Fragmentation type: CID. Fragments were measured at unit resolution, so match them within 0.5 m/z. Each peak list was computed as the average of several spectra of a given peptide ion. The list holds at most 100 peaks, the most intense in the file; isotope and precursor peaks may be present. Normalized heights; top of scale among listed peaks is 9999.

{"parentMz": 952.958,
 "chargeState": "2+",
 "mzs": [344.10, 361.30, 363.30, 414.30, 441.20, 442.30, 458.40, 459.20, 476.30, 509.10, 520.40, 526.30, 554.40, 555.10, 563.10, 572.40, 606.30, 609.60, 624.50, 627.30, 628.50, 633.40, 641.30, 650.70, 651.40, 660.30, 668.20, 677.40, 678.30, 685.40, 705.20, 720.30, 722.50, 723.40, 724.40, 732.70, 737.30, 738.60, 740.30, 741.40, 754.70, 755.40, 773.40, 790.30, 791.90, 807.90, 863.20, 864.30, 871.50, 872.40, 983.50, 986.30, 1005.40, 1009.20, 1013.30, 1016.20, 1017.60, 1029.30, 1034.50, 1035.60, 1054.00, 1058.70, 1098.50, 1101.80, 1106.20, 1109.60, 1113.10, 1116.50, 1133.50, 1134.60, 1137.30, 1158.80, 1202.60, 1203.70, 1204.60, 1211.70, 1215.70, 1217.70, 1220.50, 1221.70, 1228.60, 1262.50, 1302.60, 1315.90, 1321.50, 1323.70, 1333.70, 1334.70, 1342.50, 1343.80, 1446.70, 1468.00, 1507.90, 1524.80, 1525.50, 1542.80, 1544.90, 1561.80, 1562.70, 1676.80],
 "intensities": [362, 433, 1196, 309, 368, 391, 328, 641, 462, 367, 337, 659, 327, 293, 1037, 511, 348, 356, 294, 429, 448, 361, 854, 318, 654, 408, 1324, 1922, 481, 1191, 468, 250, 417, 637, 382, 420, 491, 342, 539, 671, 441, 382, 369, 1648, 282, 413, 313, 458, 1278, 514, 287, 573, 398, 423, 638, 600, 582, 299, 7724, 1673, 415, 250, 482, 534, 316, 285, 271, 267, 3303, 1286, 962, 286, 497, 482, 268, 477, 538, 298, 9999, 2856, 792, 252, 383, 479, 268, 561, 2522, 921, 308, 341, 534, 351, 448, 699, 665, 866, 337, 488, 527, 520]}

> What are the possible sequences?
NNDDLLSVDELNSLSEK, probability 0.99

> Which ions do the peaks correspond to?
1220.50 y11+, 1034.50 y9+, 1133.50 y10+, 1221.70 y11+ M+1, 1333.70 y12+, 677.40 y6+, 1035.60 y9+ M+1, 790.30 y7+, 668.20 b6-NH3+, 1134.60 y10+ M+1, 871.50 b8+, 363.30 y3+, 685.40 b6+, 563.10 y5+, 1334.70 y12+ M+1, 1542.80 b14+, 1228.60 b11+, 1524.80 b14-H2O+, 1017.60 y9-NH3+, 1446.70 y13+, 1562.70 y14+ M+1, 1676.80 y15+, 872.40 b8+ M+1, 572.40 b5+, 1202.60 y11-H2O+, 1561.80 y14+, 1098.50 b10-NH3+, 678.30 y6+ M+1, 476.30 y4+, 660.30 y6-NH3+, 755.40 b7-NH3+, 773.40 y7-NH3+, 441.20 b4-H2O+, 344.10 b3+, 1342.50 b12+, 555.10 b5-NH3+

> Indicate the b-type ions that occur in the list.
b3, b5, b6, b8, b11, b12 and b14.